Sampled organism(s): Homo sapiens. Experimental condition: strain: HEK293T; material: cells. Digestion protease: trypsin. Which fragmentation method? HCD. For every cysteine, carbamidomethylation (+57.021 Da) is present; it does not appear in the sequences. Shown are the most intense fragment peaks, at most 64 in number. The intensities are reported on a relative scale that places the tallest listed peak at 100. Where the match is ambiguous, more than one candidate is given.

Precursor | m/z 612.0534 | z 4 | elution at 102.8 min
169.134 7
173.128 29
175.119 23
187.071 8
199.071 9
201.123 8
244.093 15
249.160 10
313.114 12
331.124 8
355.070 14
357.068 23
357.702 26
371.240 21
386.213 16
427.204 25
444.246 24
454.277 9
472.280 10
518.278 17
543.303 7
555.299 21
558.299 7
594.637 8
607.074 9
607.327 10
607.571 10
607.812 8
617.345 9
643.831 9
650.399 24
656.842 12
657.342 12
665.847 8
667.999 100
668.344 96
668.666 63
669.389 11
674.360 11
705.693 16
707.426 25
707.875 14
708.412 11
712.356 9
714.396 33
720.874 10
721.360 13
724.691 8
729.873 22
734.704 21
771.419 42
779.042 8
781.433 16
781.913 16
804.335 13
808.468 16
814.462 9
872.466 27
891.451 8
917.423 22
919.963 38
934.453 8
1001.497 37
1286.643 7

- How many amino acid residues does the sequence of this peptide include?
  A total of 21 residues.

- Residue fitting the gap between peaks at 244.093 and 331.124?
  The gap comes to 87.031. The residue that fits is serine (S), residue mass 87.032.

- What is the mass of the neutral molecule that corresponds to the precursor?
  That works out to 2444.184 Da: (m/z − 1.00728) × 4.

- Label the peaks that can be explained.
  * 175.12 = y1
* 427.20 = y3
* 555.30 = y4
* 1286.64 = y10
* 643.83 = y10++
* 707.88 = y11++
* 891.45 = y14++
* 594.64 = y14+++
* 919.96 = y15++
* 1001.50 = y16++
* 668.00 = y16+++
* 705.69 = y17+++
* 734.70 = y18+++
* 244.09 = b3
* 331.12 = b4
* 313.11 = b4-H2O

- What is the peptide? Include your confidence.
  GGESIYGGYFKDENFILKHDR - 99%
Further peaks fit a co-eluting peptide: KGDSSAEELKLATQLTGPVM(+15.99)PVR (4+), giving y3 371.24, y4 518.28, y5 617.35, y6 714.40, y7 771.42, b8 804.34, y8 872.47, b9 917.42